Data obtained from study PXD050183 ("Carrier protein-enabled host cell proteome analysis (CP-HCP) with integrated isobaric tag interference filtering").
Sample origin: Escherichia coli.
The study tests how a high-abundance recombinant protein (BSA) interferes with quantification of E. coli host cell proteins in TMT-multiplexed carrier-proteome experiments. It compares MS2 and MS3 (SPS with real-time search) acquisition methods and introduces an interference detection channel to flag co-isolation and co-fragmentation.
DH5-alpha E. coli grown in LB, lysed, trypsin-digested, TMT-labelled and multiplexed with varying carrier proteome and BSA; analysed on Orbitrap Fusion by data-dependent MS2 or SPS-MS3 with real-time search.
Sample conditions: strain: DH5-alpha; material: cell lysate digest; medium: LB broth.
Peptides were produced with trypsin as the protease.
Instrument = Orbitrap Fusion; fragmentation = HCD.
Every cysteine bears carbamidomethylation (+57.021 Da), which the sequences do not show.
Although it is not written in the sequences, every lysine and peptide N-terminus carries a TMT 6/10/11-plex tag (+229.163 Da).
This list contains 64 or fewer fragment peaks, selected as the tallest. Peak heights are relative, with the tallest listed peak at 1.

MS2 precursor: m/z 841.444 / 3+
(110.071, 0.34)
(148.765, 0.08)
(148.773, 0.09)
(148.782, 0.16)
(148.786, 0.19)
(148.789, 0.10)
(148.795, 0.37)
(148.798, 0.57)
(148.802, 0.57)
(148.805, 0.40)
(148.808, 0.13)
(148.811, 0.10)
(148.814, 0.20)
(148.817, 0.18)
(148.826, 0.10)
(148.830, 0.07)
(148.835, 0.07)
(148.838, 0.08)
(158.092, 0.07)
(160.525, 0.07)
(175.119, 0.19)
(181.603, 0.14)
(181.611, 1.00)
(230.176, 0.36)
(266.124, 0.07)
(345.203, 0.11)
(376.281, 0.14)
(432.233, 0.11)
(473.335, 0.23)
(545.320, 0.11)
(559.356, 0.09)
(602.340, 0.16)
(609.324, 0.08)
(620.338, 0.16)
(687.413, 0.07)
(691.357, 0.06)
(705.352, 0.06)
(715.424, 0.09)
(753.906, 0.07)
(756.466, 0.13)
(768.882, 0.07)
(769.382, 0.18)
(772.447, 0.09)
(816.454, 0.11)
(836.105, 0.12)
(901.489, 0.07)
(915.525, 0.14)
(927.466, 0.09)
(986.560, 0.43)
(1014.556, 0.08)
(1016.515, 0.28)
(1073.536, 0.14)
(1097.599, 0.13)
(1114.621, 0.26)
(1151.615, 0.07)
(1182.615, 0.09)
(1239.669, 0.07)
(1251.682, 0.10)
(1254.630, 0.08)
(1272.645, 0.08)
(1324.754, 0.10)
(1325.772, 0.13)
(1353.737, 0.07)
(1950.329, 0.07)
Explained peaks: y1 (175.119) | y5 (559.356) | y6 (687.413) | y7 (816.454) | y8 (915.525) | y9 (986.560) | y10 (1114.621) | y11 (1251.682) | y14 2+ (753.906) | b1 (345.203) | b2 (432.233) | b3 (545.320) | b4 (602.340) | b5 (715.424) | b6 (772.447) | b7 (901.489) | b8 (1016.515) | b9 (1073.536) | b13 2+ (768.882) | y1-NH3 (158.092) | y10-NH3 (1097.599) | imm(H) (110.071)
Sequence: DSIGLGEDGPTHQAVEQLASLR [near certain, 99%]
Modified residues: only the fixed ones
Bonds covered: 17 of 21
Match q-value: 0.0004
Neutral mass: 2521.310 Da
Residues whose order the peaks leave open: P10-T11, L18-L21